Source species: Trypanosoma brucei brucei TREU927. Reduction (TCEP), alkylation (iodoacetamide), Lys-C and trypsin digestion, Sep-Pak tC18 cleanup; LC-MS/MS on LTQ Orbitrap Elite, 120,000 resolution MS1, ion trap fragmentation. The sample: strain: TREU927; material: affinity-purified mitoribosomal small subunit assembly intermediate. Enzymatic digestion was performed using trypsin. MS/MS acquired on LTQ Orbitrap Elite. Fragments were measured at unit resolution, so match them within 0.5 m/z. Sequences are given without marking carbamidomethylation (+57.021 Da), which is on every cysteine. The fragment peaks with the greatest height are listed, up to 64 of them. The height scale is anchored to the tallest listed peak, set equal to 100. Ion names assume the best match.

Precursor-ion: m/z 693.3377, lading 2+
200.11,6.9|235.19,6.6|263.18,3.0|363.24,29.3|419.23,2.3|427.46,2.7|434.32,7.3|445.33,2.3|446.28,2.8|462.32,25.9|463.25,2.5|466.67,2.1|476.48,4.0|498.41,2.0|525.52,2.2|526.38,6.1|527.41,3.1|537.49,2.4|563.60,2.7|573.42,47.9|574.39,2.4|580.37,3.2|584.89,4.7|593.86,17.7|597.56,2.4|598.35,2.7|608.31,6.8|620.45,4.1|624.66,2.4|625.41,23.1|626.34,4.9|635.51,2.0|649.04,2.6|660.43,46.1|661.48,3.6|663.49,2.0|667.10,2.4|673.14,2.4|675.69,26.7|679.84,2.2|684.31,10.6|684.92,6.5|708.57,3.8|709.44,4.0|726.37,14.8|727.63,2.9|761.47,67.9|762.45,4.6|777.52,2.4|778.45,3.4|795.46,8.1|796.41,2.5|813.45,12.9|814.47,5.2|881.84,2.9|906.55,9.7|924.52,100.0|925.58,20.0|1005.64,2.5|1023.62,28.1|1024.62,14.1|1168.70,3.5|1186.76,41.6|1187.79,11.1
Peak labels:
200.11: b2
363.24: b3
434.32: a4
445.33: b4-17
462.32: b4
463.25: b4 iso1
476.48: y4
573.42: y5
574.39: y5 iso1
593.86: y10^2
608.31: b5-17
625.41: b5
626.34: b5 iso1
660.43: y6
661.48: y6 iso1
684.31: prec-18^2
709.44: b6-17
726.37: b6
761.47: y7
762.45: y7 iso1
795.46: b7-18
813.45: b7
814.47: b7 iso1
906.55: y8-18
924.52: y8
925.58: y8 iso1
1005.64: y9-18
1023.62: y9
1024.62: y9 iso1
1168.70: y10-18
1186.76: y10
1187.79: y10 iso1
What it could be:
- AQYVYTSPETAR (confidence 99%)
Elemental formula: C61H92N16O21; Monoisotopic mass: 1384.6623 Da; Precursor error: -1.0 ppm; From protein: Uncharacterized protein (Tb06.26G9.1150, Q586Y7); Observed mass: 1384.661 Da; Order taken from the database: A1-Q2, E9-R12